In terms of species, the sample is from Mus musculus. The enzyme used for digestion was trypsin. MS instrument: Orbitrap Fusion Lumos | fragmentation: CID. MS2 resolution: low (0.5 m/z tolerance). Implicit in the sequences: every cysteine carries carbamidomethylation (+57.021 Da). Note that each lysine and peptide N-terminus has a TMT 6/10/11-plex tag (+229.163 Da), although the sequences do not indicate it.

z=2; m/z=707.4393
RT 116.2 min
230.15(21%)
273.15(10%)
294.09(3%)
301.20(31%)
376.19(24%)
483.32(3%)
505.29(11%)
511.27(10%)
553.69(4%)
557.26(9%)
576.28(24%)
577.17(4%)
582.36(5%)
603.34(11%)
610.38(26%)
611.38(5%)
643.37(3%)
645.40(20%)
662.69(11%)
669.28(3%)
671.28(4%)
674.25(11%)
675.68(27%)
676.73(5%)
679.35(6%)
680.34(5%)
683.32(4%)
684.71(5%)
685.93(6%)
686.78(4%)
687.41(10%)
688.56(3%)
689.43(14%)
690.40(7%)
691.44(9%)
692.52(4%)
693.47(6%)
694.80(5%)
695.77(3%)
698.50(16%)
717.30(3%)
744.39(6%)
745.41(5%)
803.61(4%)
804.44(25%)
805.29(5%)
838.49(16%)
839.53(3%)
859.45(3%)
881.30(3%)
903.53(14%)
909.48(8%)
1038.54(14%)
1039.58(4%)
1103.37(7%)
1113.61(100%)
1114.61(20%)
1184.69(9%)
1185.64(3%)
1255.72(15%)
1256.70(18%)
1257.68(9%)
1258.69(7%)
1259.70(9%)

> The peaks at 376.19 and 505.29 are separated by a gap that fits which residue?
That is a gap of 129.10, so it matches glutamate (E) (residue mass 129.04).

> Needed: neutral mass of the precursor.
M = (m/z − 1.00728) × 2 = 1412.864 Da.

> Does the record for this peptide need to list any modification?
Negative.

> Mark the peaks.
376.19: y1
505.29: y2
576.28: y3
804.44: y5
903.53: y6
1113.61: y8
557.26: y8^2
301.20: b1
511.27: b3
610.38: b4
838.49: b6
909.48: b7
1038.54: b8
687.41: y4-18
691.44: b5-18
273.15: a1
483.32: a3
582.36: a4
698.50: p-18^2
577.17: y3 13C
611.38: b4 13C
688.56: y4-18 13C
692.52: b5-18 13C
805.29: y5 13C
839.53: b6 13C
1039.58: b8 13C
1114.61: y8 13C

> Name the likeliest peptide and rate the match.
APLVVEAEK
Confidence: 0.99

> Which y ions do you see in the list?
y1, y2, y3, y5, y6 and y8.

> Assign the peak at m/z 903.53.
The peak at m/z 903.53 comes from y6, that is, the last 6 residues (VVEAEK), charge 1+.

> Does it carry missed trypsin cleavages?
No missed sites.

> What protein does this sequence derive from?
Laminin subunit alpha-3 (Lama3, Q61789), residues 2133 to 2141.